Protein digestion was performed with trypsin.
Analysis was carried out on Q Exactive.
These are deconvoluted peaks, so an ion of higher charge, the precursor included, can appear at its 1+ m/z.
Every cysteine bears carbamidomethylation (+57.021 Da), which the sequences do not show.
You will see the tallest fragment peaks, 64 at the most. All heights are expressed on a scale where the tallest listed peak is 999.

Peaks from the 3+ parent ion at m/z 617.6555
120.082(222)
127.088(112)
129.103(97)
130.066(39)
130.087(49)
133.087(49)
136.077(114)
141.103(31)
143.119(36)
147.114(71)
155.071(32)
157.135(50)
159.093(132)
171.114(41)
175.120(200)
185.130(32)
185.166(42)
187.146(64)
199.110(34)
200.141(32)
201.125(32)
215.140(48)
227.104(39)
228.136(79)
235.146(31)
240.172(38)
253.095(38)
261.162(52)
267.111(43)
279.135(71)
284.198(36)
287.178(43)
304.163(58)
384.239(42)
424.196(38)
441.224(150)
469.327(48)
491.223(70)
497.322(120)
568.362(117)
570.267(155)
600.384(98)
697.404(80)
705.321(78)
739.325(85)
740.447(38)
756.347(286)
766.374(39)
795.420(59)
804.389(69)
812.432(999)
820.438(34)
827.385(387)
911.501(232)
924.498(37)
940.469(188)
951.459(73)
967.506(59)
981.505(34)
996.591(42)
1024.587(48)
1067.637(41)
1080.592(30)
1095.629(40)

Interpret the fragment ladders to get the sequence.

The neutral mass of the precursor (m/z 617.6555, 3+) is 1849.945 Da.

Take water plus a proton (19.018) as the start and read the y series from the C-terminus:
y1 175.120: +156.102 = R
y2 304.163: +129.043 = E
y3 441.224: +137.061 = H
y4 570.267: +129.043 = E
y5 756.347: +186.080 = W
y6 827.385: +71.038 = A
y7 940.469: +113.084 = L/I
The gap from the last y ion to the whole peptide (MH+) is 910.48, which corresponds to an unassigned stretch

b ions in order from the N-terminus, measured from a proton (1.007):
b(n) 384.239: +383.232 = an unassigned stretch
b(n) 497.322: +113.083 = L/I
b(n) 568.362: +71.040 = A
b(n) 697.404: +129.042 = E
b(n) 812.432: +115.028 = D
b(n) 911.501: +99.069 = V
b(n) 1024.587: +113.086 = L/I
b(n) 1095.629: +71.042 = A

Sequence with mass gaps: <383.232>LAEDVLAWEHER. L is written for L/I.

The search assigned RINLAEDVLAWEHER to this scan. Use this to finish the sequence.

Gap 383.232 -> RIN (383.228)
Total: 1849.943 Da calculated, 1849.945 Da from the precursor.

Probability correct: 99%
Marked peaks:
- 127.088: b2-NH3++
- 157.135: int. LA-CO
- 159.093: imm W
- 175.120: y1
- 185.130: int. LA
- 200.141: int. IN-CO
- 228.136: int. IN
- 267.111: int. EH
- 284.198: int. VLA
- 304.163: y2
- 384.239: b3
- 424.196: y3-NH3
- 441.224: y3
- 469.327: a4
- 497.322: b4
- 568.362: b5
- 570.267: y4
- 697.404: b6
- 739.325: y5-NH3
- 756.347: y5
- 812.432: b7
- 827.385: y6
- 911.501: b8
- 940.469: y7
- 996.591: a9
- 1024.587: b9
- 1095.629: b10